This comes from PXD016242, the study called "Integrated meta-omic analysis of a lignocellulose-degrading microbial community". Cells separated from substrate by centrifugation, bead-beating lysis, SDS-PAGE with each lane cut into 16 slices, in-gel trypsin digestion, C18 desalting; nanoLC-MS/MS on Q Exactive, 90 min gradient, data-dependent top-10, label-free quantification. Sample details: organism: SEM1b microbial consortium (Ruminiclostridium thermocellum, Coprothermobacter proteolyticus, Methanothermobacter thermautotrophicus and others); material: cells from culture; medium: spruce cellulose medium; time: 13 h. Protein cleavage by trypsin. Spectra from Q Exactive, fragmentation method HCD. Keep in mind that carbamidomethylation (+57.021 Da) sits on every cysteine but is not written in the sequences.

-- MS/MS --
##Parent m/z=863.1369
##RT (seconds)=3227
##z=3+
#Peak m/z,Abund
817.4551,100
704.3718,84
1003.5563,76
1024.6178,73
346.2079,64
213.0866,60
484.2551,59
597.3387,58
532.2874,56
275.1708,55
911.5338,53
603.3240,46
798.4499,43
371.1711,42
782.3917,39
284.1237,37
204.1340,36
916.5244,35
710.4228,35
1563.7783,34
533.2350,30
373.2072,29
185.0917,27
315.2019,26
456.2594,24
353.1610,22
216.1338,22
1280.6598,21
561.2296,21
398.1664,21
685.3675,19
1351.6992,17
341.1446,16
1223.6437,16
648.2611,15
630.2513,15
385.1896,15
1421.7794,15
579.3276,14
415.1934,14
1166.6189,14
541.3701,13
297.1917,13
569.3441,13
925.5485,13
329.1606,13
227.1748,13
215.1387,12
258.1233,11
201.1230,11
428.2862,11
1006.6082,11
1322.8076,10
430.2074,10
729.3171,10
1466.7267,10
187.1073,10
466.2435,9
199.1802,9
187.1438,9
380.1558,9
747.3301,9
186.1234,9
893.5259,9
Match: SKVPSWILIPDAGGYSVLTAWAAGK (confidence 99%)
Modified residues: none | Molecular formula: C122H187N29O33 | Theoretical neutral mass: 2586.3846 Da | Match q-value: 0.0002 | Protein: Corrinoid/iron-sulfur protein large subunit (acsC, F4LVQ0) | Residues: 360-384 | Measured neutral mass: 2586.389 Da | Stretches of unproven order: S1-K2, P4-W6, G24-K25
Interpreted peaks:
- 817.4551: y8
- 704.3718: y7
- 1003.5563: y10
- 1024.6178: b9
- 346.2079: y4
- 213.0866: internal PD
- 484.2551: internal PSWI
- 597.3387: internal PSWIL
- 532.2874: y5
- 275.1708: y3
- 911.5338: b8
- 603.3240: y6
- 798.4499: b7
- 371.1711: internal PSW
- 782.3917: y16++
- 284.1237: internal PDA
- 204.1340: y2
- 916.5244: y9
- 710.4228: internal PSWILI
- 1563.7783: y16
- 185.0917: internal PS
- 315.2019: b3
- 353.1610: internal PSW-H2O
- 216.1338: b2
- 1280.6598: y13
- 561.2296: internal PDAGGY
- 398.1664: internal PDAGG
- 685.3675: b6
- 1351.6992: y14
- 341.1446: internal PDAG
- 1223.6437: y12
- 1421.7794: b14
- 1166.6189: y11
- 297.1917: b3-H2O
- 329.1606: internal AWA
- 227.1748: internal IL
- 215.1387: internal LT
- 258.1233: internal AW
- 1006.6082: b9-H2O
- 430.2074: internal TAWA
- 1466.7267: y15
- 187.1073: y2-NH3
- 199.1802: internal IL-CO
- 187.1438: internal LT-CO
- 186.1234: y2-H2O
- 893.5259: b8-H2O